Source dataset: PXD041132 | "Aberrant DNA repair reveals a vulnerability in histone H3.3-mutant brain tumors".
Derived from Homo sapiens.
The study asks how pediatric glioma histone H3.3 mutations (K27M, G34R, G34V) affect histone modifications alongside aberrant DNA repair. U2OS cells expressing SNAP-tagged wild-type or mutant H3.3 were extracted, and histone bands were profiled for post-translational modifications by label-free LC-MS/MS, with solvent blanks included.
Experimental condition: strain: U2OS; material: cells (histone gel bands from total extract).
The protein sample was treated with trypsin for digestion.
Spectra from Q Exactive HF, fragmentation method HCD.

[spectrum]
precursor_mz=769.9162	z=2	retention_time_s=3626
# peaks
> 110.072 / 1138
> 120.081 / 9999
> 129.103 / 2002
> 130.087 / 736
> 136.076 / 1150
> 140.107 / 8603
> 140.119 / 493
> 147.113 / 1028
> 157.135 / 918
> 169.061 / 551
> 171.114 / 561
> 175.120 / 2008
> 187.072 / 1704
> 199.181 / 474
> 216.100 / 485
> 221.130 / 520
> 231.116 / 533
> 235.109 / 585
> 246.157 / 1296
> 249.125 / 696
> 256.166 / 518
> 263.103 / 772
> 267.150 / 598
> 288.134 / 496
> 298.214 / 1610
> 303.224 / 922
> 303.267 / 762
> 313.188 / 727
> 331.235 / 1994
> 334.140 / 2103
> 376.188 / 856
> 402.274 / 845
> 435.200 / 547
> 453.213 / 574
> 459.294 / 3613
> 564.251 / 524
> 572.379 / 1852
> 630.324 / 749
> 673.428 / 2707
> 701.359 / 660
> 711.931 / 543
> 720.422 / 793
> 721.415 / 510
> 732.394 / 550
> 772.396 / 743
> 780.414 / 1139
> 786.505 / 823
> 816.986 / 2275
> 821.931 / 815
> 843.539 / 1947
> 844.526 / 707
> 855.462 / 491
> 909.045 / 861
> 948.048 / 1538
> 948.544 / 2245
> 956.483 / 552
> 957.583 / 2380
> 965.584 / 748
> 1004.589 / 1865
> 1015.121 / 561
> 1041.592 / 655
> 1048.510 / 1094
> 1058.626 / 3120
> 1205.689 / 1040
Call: EGFFTNGLTLGAK[Propionyl]K
Conf.: probable, 90%
Competing matches: nothing close
Chemical formula: C71H111N17O21
Monoisotopic mass: 1537.8140 Da
Share of listed intensity explained: 51%
Backbone bonds with an ion: 12 of 13
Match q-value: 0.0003
Order not fixed by the main ion series: E1-G2
Identified fragments: 120.081 [Imm-F]; 129.103 [y1-18]; 130.087 [y1-17]; 147.113 [y1]; 169.061 [b2-18]; 171.114 [internal GL]; 187.072 [b2]; 216.100 [internal TN]; 221.130 [internal FT-28]; 231.116 [internal FT-18]; 249.125 [internal FT]; 256.166 [internal AK[Propionyl]]; 313.188 [internal GAK[Propionyl]]; 331.235 [y2]; 334.140 [b3]; 402.274 [y3]; 453.213 [internal GFFT]; 459.294 [y4]; 564.251 [b5-18]; 572.379 [y5]; 673.428 [y6]; 786.505 [y7]; 843.539 [y8]; 957.583 [y9]; 1041.592 [y10-17]; 1058.626 [y10]; 1205.689 [y11]